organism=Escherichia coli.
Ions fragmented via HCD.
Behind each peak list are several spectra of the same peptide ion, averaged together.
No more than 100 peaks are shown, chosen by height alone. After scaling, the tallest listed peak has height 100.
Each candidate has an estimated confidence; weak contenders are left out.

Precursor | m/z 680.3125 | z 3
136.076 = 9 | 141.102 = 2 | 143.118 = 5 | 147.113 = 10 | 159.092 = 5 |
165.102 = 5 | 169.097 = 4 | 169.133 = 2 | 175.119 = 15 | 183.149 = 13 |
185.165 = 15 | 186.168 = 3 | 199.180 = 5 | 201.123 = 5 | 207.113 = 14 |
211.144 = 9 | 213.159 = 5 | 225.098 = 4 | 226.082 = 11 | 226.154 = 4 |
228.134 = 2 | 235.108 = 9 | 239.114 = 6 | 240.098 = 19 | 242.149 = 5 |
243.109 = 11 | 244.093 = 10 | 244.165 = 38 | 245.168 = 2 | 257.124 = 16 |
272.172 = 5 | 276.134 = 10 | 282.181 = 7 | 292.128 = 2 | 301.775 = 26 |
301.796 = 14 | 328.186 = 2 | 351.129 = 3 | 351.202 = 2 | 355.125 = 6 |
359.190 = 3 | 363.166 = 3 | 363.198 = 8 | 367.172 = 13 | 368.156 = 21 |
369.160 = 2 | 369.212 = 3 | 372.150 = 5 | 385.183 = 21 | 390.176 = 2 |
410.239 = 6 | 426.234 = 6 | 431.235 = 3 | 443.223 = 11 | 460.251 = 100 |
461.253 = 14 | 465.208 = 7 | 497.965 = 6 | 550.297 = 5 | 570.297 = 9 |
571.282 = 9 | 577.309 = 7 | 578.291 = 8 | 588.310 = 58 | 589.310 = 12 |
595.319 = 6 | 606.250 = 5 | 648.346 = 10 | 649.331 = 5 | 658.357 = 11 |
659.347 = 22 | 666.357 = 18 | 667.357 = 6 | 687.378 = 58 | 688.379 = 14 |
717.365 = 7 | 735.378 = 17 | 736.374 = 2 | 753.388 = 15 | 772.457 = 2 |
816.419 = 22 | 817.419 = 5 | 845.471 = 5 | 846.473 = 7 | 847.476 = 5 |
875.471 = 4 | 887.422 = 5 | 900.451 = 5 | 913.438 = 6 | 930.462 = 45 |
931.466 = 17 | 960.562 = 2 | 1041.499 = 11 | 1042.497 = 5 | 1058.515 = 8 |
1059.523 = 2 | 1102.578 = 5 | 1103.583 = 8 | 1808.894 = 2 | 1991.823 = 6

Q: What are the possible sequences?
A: EQQPLAS[+79.9663]FQNEVQPSTR (firm)

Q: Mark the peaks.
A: y1 = 175.12; int PL-CO = 183.15; int PL = 211.14; int NE-H2O = 226.08; int VQ = 228.13; b2-H2O = 240.10; int QN = 243.11; int NE = 244.09; int QQ = 257.12; int FQ = 276.13; int PLA = 282.18; y3 = 363.20; b3-H2O = 368.16; b3-H2O iso1 = 369.16; int QNE = 372.15; int FQN = 390.18; int QPLA = 410.24; y4-NH3 = 443.22; y4 = 460.25; y4 iso1 = 461.25; b4-H2O = 465.21; y5-H2O = 570.30; y5-NH3 = 571.28; b5-H2O = 578.29; y5 = 588.31; y5 iso1 = 589.31; b6-H2O = 649.33; y6 = 687.38; y6 iso1 = 688.38; y7 = 816.42; y7 iso1 = 817.42; y8-NH3 = 913.44; y8 = 930.46; y8 iso1 = 931.47; y9-NH3 = 1041.50; y9-NH3 iso1 = 1042.50; y9 = 1058.52; y9 iso1 = 1059.52

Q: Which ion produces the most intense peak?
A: The signal at m/z 460.251 corresponds to y4, namely the last 4 residues (PSTR), charge 1+.

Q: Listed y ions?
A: y1, y3, y4, y5, y6, y7, y8 and y9.

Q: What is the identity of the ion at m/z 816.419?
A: m/z 816.419 is assigned as y7, that is, the last 7 residues (EVQPSTR), charge 1+.